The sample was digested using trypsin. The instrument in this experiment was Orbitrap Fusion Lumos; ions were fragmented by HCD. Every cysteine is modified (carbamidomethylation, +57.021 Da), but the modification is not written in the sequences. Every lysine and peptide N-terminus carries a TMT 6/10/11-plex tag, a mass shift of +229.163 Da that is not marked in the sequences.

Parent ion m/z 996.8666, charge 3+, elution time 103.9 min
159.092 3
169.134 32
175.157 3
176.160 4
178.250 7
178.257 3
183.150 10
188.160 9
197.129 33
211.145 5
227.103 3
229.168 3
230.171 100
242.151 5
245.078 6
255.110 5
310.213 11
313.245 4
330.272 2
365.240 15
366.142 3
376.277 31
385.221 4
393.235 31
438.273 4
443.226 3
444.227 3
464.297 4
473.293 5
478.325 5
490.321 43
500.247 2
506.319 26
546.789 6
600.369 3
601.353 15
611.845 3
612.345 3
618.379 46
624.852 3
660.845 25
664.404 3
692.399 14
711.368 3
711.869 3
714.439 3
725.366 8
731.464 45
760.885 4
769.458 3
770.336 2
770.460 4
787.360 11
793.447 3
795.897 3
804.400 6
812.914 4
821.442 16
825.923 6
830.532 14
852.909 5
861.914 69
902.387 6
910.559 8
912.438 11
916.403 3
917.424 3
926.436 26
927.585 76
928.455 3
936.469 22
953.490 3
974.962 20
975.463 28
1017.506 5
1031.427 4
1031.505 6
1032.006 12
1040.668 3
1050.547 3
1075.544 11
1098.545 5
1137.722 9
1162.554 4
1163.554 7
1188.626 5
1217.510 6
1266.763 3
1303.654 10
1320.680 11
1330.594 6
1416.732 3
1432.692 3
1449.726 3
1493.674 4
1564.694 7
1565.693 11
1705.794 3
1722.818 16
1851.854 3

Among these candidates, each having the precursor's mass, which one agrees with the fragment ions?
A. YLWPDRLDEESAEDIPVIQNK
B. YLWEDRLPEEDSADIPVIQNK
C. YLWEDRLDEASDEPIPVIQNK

Selected: C, YLWEDRLDEASDEPIPVIQNK.

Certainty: 0.99
Ion assignments: [(376.277, "y1"), (490.321, "y2"), (618.379, "y3"), (731.464, "y4"), (830.532, "y5"), (927.585, "y6"), (464.297, "y6++"), (1040.668, "y7"), (1137.722, "y8"), (1266.763, "y9"), (393.235, "b1"), (506.319, "b2"), (692.399, "b3"), (821.442, "b4"), (936.469, "b5"), (546.789, "b6++"), (1320.680, "b8"), (660.845, "b8++"), (1449.726, "b9"), (725.366, "b9++"), (760.885, "b10++"), (804.400, "b11++"), (1722.818, "b12"), (861.914, "b12++"), (1851.854, "b13"), (926.436, "b13++"), (974.962, "b14++"), (1031.505, "b15++"), (473.293, "y2-NH3"), (600.369, "y3-H2O"), (601.353, "y3-NH3"), (714.439, "y4-NH3"), (910.559, "y6-NH3"), (1075.544, "b6-NH3"), (1188.626, "b7-NH3"), (1303.654, "b8-NH3"), (1432.692, "b9-NH3"), (1705.794, "b12-NH3"), (852.909, "b12-H2O++"), (917.424, "b13-H2O++"), (365.240, "a1"), (478.325, "a2"), (664.404, "a3"), (793.447, "a4"), (169.134, "internal PV-CO"), (183.150, "internal PI-CO"), (197.129, "internal PV"), (211.145, "internal PI"), (227.103, "internal EP"), (242.151, "internal IQ"), (245.078, "internal ED"), (310.213, "internal IPV"), (385.221, "internal DRL"), (438.273, "internal PVIQ"), (500.247, "internal DRLD"), (159.092, "immonium W"), (230.171, "cleaved tag"), (975.463, "b14++ isotope"), (1032.006, "b15++ isotope")]